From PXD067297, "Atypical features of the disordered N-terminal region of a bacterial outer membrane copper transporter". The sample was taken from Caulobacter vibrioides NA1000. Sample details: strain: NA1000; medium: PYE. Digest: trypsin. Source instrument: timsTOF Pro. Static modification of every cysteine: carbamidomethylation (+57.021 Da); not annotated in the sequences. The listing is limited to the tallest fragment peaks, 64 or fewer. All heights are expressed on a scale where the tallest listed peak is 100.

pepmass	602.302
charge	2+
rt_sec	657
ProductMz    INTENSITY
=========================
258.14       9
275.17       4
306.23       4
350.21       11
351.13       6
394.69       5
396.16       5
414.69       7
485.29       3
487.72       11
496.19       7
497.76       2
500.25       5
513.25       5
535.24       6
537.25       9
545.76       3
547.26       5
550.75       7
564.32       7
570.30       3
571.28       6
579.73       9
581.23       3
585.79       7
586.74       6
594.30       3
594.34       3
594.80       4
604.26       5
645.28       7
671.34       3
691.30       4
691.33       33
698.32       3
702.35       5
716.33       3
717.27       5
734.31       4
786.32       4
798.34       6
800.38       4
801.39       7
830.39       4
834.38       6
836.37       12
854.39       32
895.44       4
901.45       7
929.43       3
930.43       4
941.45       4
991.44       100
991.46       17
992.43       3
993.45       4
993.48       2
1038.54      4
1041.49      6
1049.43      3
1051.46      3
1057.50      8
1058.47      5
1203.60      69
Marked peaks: 258.14 y2-NH3, 275.17 y2, 350.21 b3, 537.25 y9-NH3++, 545.76 y9++, 570.30 b5, 671.34 b6, 691.33 y6, 836.37 y7-H2O, 854.39 y7, 929.43 b8, 991.44 y8, 1057.50 b9, 1203.60 parent
Top hit: IVHYGTEEQK
Chance of being right: 0.99
Chemical formula: C53H82N14O18
Monoisotopic mass: 1202.5932 Da
Intensity explained: 53%
Precursor neutral mass: 1202.589 Da
Specificity: one end was not made by the enzyme
Residues the ladder does not order: none